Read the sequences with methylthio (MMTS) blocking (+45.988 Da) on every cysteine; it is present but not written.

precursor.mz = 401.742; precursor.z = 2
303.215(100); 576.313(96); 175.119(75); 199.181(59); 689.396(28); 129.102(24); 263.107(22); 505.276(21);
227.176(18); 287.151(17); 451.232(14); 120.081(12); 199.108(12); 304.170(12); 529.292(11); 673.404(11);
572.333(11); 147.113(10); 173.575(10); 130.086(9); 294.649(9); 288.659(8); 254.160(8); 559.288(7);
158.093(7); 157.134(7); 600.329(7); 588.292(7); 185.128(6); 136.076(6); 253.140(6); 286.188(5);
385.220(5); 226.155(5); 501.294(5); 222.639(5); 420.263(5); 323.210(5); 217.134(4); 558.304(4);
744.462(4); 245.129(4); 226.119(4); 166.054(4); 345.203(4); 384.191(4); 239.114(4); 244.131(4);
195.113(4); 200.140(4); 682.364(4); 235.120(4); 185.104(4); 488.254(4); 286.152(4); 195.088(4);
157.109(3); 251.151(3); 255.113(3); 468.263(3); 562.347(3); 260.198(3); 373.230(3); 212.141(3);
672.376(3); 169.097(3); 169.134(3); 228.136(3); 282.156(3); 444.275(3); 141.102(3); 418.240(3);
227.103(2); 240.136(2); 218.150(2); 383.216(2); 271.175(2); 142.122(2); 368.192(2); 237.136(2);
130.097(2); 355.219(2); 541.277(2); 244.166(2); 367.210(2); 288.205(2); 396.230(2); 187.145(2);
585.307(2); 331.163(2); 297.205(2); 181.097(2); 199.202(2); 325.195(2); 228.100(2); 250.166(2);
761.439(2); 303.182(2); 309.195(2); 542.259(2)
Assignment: LLASDKR (confidence 80%); ILASDKR (confidence 20%)
Leucine and isoleucine cannot be told apart here.
Neutral mass: 801.469 Da
Peaks accounted for for the first candidate: y1 175.119 | y2 303.215 | y3 418.240 | y4 505.276 | y4 2+ 253.140 | y5 576.313 | y5 2+ 288.659 | y6 689.396 | y6 2+ 345.203 | b2 227.176 | y1-H2O 157.109 | y1-NH3 158.093 | y2-NH3 286.188 | y4-NH3 488.254 | y4-H2O 2+ 244.131 | y5-H2O 558.304 | y5-NH3 559.288 | y6-NH3 672.376 | a2 199.181 | int LA-CO 157.134 | int LA 185.128 | int SDK 331.163

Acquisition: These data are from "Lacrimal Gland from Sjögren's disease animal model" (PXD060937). Source organism: Mus musculus. The study compares the lacrimal gland proteome of a mouse model of Sjögren's disease and aqueous-deficient dry eye with wild-type control mice. Lacrimal glands from 38-week-old male NOD-derived NOR/LtJ mice and age- and sex-matched BALB/c controls were analysed by label-free quantitative proteomics. Sample conditions: material: lacrimal gland; strain: BALB/c; health: healthy control; time: 38 weeks of age; extract: urea lysate, S-Trap tryptic digest. The enzyme used for digestion was trypsin. The fragmentation method was HCD, and the measurements were made on Orbitrap Fusion ETD.